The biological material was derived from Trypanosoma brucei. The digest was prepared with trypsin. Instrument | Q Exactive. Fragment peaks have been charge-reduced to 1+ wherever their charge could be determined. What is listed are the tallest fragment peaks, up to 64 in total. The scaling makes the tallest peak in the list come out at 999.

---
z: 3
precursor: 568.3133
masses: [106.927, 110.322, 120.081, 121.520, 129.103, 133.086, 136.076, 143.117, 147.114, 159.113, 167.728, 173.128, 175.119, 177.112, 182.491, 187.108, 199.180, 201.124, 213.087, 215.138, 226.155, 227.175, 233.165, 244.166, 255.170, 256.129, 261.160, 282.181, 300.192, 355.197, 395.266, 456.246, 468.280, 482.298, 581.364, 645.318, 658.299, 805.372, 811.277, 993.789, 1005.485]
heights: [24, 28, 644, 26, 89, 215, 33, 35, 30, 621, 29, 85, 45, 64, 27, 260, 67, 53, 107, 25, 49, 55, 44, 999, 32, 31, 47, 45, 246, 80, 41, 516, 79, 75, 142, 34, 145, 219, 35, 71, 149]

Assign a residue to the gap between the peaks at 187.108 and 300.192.
Peak-to-peak difference 113.084; matches leucine or isoleucine (L/I), residue mass 113.084.

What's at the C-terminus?
That is lysine (K).

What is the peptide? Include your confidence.
SVLLSVVSLFSDPDPK (secure)

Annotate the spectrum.
mz,ion
120.081,F immonium
129.103,y1-H2O
147.114,y1
159.113,a2
173.128,internal-LS-CO
187.108,b2
199.180,internal-LL-CO
201.124,internal-LS
213.087,internal-DP
226.155,y2-H2O
227.175,internal-LL
233.165,internal-LF-CO
244.166,y2
261.160,internal-LF
282.181,b3-H2O
300.192,b3
395.266,b4-H2O
456.246,y4
482.298,b5-H2O
581.364,b6-H2O
658.299,y6
805.372,y7
1005.485,y9

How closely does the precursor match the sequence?
Expected m/z 568.3136; deviation -0.5 ppm.

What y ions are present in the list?
y1, y2, y4, y6, y7 and y9.

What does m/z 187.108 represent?
What appears at m/z 187.108 is b2, namely the first 2 residues (SV), charge 1+.

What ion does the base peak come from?
m/z 244.166 is y2: the last 2 residues (PK), charge 1+.